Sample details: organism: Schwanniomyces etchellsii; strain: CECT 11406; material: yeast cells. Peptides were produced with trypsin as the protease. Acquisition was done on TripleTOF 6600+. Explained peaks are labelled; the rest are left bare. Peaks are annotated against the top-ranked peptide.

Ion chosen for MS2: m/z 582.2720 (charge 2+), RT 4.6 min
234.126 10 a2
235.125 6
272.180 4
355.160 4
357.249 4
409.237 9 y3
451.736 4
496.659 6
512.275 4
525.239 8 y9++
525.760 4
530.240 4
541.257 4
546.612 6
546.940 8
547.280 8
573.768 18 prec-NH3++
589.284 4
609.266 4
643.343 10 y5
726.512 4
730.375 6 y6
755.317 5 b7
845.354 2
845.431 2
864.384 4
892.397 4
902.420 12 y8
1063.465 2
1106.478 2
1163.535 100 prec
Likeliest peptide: NFGDSPHHPR
How sure: 99%
Alternatives: none
Mods: none
Elemental formula: C50H70N18O15
Precursor mass error: +2.3 ppm
Bonds covered: 5 of 9
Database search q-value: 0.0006
Residues the ladder does not order: G3-D4, P6-H7, H8-R10